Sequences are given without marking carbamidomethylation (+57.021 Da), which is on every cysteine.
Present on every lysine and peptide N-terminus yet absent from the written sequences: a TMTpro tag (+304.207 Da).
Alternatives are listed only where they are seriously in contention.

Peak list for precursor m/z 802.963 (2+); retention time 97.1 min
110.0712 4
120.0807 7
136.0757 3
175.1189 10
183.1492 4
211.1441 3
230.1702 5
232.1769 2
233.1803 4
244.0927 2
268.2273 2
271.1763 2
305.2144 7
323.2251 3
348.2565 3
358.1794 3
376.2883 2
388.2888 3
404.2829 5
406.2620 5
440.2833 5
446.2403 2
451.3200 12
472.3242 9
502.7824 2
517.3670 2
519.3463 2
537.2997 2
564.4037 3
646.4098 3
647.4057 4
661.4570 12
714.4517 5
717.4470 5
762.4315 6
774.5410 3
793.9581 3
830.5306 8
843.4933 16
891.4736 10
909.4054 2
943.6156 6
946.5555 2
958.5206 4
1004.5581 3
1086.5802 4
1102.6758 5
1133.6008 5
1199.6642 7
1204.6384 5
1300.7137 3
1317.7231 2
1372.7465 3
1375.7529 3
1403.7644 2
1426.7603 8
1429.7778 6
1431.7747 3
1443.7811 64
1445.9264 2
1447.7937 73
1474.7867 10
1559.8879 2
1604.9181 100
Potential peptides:
1) TLQDEIEAILR 99%
Formula: C64[13C]7H122N16[15N]2O23
Calculated mass: 1603.9106 Da
Matched intensity: 41%
Cleavages seen: 10 of 10
Protein match: Methionine synthase (Mtr, Q9Z2Q4)
Protein's organism: Rattus norvegicus
Peak labels:
- y1, 175.1189
- y4, 472.3242
- y6, 714.4517
- y7, 843.4933
- y8, 958.5206
- y9, 1086.5802
- y10, 1199.6642
- b1, 406.2620
- b2, 519.3463
- b3, 647.4057
- b4, 762.4315
- b5, 891.4736
- b6, 1004.5581
- b7, 1133.6008
- b8, 1204.6384
- b9, 1317.7231
- y2-NH3, 271.1763
- parent-H2O 2+, 793.9581
- parent, 1604.9181
- tag ion, 305.2144

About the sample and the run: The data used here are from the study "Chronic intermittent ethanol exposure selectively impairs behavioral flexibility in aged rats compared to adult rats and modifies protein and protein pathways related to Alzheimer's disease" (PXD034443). Sample: Rattus norvegicus. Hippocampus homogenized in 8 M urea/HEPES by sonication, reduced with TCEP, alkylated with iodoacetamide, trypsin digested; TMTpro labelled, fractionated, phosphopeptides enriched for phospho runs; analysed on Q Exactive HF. Experimental condition: material: hippocampus; time: aged (70 weeks old at start); tmt mix: ethanol gavage and water gavage rats; fraction: 22. The digest was prepared with trypsin. Instrument for these spectra: Q Exactive HF.